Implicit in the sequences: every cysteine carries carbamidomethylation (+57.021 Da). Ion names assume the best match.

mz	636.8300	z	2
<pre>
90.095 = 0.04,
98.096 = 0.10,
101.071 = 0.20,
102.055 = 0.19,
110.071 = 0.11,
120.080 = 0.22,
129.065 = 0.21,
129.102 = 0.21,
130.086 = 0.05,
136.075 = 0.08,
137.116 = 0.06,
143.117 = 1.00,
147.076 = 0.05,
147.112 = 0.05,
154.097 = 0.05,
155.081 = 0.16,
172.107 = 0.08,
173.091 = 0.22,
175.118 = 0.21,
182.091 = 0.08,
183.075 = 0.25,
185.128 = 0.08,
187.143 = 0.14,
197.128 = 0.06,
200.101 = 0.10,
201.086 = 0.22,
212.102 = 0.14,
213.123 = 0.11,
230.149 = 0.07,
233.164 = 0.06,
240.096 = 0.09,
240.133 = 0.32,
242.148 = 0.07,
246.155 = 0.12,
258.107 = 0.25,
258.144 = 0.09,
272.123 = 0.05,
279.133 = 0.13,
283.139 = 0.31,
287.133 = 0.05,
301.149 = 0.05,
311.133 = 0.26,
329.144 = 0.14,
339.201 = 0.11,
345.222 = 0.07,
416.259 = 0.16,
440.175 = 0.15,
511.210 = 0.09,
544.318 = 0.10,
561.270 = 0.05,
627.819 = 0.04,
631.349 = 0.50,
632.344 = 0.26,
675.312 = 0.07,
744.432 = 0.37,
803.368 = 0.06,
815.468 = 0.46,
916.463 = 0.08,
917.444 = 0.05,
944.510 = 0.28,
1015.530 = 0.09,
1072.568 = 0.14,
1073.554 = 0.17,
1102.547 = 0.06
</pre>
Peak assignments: 101.071 is immonium Q, 102.055 is a1, 129.065 is AG internal, 172.107 is QA-CO internal, 173.091 is a2, 175.118 is y1, 183.075 is b2-H2O, 185.128 is AL internal, 200.101 is QA internal, 201.086 is b2, 240.096 is b3-H2O, 242.148 is AVA internal, 246.155 is y2, 258.107 is b3, 272.123 is AEA internal, 287.133 is SQA internal, 301.149 is a4, 311.133 is b4-H2O, 329.144 is b4, 345.222 is y3, 416.259 is y4, 440.175 is b5-H2O, 511.210 is b6-H2O, 544.318 is y5, 627.819 is prec-H2O++, 631.349 is y6, 744.432 is y7, 815.468 is y8, 944.510 is y9, 1072.568 is y11
Assignment: Q[Deamidated]AGAEALSQAVAR - 0.99
Modifications: deamidation on Q1
Error: -1.2 ppm
Backbone bonds with an ion: 11 of 12
Source protein: Stalled ribosome sensor GCN1 (GCN1, Q92616)
Neutral mass: 1271.645 Da
Order not fixed by the main ion series: Q1-A2

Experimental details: organism=Homo sapiens. The study searches for proteins that interact with the NADPH oxidase NOX4, which sits in the endoplasmic reticulum. HEK293 cells with and without stable NOX4 overexpression were SILAC-labelled, NOX4 was immunoprecipitated, and heavy and light precipitates were combined. Five experiments were run with forward and reverse label swaps, each gel lane cut into 8 slices. Sample details: strain: HEK293; material: NOX4 co-immunoprecipitate from cell lysate; treatment: bait: anti-NOX4 antibody; mixed: NOX4 overexpressing versus control HEK293 cells; fraction: gel slice 08. Cleavage enzyme: trypsin. Fragmented using HCD.